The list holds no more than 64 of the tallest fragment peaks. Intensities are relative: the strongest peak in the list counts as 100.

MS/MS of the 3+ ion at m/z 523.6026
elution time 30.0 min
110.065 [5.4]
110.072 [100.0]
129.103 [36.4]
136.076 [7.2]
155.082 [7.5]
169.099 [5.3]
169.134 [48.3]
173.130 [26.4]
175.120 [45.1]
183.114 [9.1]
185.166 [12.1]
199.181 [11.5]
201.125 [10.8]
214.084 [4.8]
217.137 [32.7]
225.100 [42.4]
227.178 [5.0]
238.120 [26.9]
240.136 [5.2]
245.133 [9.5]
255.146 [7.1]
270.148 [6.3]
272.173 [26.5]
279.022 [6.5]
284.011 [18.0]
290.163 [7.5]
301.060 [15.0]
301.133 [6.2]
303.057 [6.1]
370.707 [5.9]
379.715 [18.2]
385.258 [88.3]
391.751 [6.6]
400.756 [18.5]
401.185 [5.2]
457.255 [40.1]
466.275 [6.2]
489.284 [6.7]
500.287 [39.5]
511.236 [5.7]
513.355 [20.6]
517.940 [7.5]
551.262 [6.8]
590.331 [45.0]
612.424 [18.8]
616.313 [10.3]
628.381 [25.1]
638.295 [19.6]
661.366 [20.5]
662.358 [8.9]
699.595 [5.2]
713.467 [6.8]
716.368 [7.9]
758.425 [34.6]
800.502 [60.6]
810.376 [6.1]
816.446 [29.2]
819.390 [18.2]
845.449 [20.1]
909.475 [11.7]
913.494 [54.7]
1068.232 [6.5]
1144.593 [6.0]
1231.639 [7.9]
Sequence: HSLSGSSPGMKDIPR - confident, 99%
Mods: none
Elemental formula: C65H109N21O22S
Theoretical neutral mass: 1567.7777 Da
Precursor error: +5.3 ppm
Matched intensity: 49%
Backbone bonds with an ion: 12 of 14
From protein: Serine/arginine repetitive matrix protein 2 (SRRM2, Q9UQ35)
Protein positions: 1457-1471
Residues whose order the peaks leave open: G5-S7
Annotated peaks: imm. H at 110.07, y3+ at 385.26, y8+ at 913.49, y1+ at 175.12, b2+ at 225.10, y8++ at 457.26, y4+ at 500.29, y7+ at 816.45, y2+ at 272.17, internal SL-CO at 173.13, y5+ at 628.38, b7-H2O+ at 638.30, internal SL at 201.13, y12++ at 616.31, internal SL-H2O at 183.11, y14++ at 716.37, internal PG at 155.08, y2-NH3+ at 255.15, b6-H2O+ at 551.26, b9+ at 810.38, y11+ at 1144.59
Probable second peptide in the scan: LMSTVKPLR, charge 2, m/z 522.82; its peaks: b2+ at 245.13, y4+ at 513.36, y5+ at 612.42, y6+ at 713.47, y7+ at 800.50

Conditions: The sample is from Homo sapiens. Proteins were digested with trypsin. The spectra were recorded with HCD fragmentation.